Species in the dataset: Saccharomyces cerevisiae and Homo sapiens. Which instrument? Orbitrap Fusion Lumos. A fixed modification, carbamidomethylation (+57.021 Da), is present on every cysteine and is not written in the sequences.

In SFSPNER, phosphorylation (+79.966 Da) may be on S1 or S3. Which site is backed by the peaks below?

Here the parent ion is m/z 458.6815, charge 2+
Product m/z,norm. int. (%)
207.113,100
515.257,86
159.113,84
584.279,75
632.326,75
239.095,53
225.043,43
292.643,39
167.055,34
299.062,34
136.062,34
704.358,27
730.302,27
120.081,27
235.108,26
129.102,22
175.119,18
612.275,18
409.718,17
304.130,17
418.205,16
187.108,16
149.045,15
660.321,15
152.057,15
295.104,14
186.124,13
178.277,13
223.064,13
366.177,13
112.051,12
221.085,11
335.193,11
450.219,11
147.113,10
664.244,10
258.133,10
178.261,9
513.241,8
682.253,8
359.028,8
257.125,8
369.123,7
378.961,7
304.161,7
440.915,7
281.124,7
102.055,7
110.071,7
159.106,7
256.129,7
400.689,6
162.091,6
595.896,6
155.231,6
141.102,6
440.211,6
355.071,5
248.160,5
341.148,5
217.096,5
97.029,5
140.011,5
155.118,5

For b2 at 235.108 and y5 at 682.253, S3 gives a match and placement on S1 gives none. The modification is assigned to S3: SFS(ph)PNER.

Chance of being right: 99%
Identified fragments: Imm-E 102.055, Imm-F 120.081, y1 175.119, a2 207.113, b2-H2O 217.096, b2 235.108, y4^2 258.133, y5-H3PO4^2 292.643, b3-H3PO4 304.130, y2 304.161, internal PNE 341.148, y6-H3PO4^2 366.177, y3 418.205, y4 515.257, y5-H3PO4 584.279, y5-H2O 664.244, y5 682.253